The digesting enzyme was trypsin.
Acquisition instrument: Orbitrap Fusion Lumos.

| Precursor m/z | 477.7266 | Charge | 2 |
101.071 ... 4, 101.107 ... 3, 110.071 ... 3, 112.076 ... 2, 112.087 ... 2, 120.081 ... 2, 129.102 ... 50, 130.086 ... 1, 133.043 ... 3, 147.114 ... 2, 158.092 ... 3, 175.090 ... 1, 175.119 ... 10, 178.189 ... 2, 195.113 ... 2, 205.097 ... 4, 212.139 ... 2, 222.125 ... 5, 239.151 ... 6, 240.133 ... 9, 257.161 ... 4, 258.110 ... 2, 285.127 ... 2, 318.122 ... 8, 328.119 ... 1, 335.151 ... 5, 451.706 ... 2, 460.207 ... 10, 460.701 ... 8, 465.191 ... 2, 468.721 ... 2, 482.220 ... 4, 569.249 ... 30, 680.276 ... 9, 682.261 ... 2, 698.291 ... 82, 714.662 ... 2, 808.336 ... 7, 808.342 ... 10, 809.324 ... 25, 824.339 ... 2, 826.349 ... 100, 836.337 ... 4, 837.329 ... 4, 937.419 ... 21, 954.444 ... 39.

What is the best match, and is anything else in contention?
#1 KQESFC(+57.02)R (confidence 99%)

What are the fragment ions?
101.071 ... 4 imm(Q), 101.107 ... 3 a1, 110.071 ... 3 none, 112.076 ... 2 none, 112.087 ... 2 imm(R-NH3), 120.081 ... 2 imm(F), 129.102 ... 50 none, 130.086 ... 1 none, 133.043 ... 3 imm(C(cam)), 147.114 ... 2 none, 158.092 ... 3 y1-NH3, 175.090 ... 1 none, 175.119 ... 10 y1, 178.189 ... 2 none, 195.113 ... 2 none, 205.097 ... 4 none, 212.139 ... 2 none, 222.125 ... 5 none, 239.151 ... 6 b2-H2O, 240.133 ... 9 b2-NH3, 257.161 ... 4 b2, 258.110 ... 2 internal QE, 285.127 ... 2 y4²⁺, 318.122 ... 8 y2-NH3, 328.119 ... 1 none, 335.151 ... 5 y2, 451.706 ... 2 none, 460.207 ... 10 none, 460.701 ... 8 none, 465.191 ... 2 y3-NH3, 468.721 ... 2 precursor-H2O²⁺, 482.220 ... 4 y3, 569.249 ... 30 y4, 680.276 ... 9 y5-H2O, 682.261 ... 2 none, 698.291 ... 82 y5, 714.662 ... 2 none, 808.336 ... 7 none, 808.342 ... 10 y6-H2O, 809.324 ... 25 y6-NH3, 824.339 ... 2 none, 826.349 ... 100 y6, 836.337 ... 4 none, 837.329 ... 4 none, 937.419 ... 21 none, 954.444 ... 39 precursor.

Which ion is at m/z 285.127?
m/z 285.127 represents y4²⁺, namely the last 4 residues (SFCR), charge 2+.

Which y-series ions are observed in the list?
y1, y2, y3, y4, y5 and y6.

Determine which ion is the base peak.
The peak at m/z 826.349 comes from y6, that is, the last 6 residues (QESFCR), charge 1+.

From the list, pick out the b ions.
b2.